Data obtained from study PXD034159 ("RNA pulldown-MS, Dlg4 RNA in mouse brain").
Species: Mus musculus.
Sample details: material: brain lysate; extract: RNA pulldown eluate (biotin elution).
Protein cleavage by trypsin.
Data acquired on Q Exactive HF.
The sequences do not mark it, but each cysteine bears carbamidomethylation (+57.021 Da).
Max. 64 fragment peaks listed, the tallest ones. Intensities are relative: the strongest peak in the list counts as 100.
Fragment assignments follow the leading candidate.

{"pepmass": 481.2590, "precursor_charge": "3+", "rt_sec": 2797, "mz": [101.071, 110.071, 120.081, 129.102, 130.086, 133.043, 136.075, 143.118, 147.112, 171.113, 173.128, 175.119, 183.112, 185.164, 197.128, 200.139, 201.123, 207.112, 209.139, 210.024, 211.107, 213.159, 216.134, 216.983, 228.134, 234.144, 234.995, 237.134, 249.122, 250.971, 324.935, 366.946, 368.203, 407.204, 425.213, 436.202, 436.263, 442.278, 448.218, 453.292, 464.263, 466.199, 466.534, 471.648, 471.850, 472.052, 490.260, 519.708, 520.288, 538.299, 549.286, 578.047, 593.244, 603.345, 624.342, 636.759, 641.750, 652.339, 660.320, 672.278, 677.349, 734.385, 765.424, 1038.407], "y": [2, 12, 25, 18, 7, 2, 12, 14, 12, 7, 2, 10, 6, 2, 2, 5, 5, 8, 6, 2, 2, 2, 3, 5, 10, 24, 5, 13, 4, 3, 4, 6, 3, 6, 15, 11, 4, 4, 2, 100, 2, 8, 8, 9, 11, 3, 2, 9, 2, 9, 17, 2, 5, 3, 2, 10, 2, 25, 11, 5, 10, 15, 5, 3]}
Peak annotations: y1 +K (147.112) | y2 +S (234.144) | y4 +SD (436.202) | y5 +L (549.286) | y6 +Q (677.349) | b2 +HV (237.134) | b4 +ST (425.213) | b5 +L (538.299) | b6 +N (652.339) | b7 +I (765.424) | y1-H2O (129.102) | y1-NH3 (130.086) | y2-H2O (216.134) | y6-NH3 (660.320) | b4-H2O (407.204) | b5-H2O (520.288) | a2 (209.139) | a6 (624.342) | imm(Q) (101.071) | imm(H) (110.071)
ID: HVSTLNIQLSDSK - 0.99
Chemical formula: C61H104N18O22
Monoisotopic mass: 1440.7573 Da
Matched intensity: 37%
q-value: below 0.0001